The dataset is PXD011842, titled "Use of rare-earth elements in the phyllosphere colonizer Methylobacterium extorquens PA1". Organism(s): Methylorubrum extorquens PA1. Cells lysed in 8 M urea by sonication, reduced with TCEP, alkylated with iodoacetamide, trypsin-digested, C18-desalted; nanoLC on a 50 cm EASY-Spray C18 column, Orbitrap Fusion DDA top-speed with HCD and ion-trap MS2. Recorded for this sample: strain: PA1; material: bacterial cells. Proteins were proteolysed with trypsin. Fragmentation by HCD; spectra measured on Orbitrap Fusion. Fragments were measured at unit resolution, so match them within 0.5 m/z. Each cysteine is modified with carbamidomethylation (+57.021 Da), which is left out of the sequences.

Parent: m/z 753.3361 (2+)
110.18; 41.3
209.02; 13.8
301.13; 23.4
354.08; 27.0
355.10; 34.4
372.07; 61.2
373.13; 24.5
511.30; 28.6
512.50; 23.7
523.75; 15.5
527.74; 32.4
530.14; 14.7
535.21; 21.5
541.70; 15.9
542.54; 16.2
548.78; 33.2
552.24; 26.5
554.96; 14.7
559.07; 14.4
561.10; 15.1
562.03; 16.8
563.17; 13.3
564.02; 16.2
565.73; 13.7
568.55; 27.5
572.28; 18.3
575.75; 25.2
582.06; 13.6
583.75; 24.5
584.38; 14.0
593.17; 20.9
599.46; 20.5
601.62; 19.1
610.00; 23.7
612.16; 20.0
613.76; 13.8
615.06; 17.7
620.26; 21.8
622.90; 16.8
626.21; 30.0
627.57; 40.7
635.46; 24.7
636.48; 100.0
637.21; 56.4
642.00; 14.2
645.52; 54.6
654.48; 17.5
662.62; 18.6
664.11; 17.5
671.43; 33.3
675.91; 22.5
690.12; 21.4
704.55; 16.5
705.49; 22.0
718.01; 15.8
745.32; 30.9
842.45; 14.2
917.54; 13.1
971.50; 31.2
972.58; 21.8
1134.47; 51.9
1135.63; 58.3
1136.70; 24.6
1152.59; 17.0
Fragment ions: 110.18 is imm H, 354.08 is b3-18, 355.10 is y3, 372.07 is b3, 511.30 is y5, 535.21 is b4, 626.21 is y6, 636.48 is y11(2+), 664.11 is b5, 718.01 is y12(2+), 745.32 is precursor-17(2+), 842.45 is y8, 971.50 is y9, 972.58 is y9+i, 1134.47 is y10
Interpretation: AYHYETDDGVHAK, probability 0.99
Formula: C66H92N18O23
Matched intensity: 32%
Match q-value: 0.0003
From protein: Triosephosphate isomerase (tpiA, A0A1S1P1P8)
Protein positions: 105-117
Organism: Methylorubrum extorquens
Observed mass: 1504.658 Da
Order taken from the database: T6-D7, G9-V10, H11-K13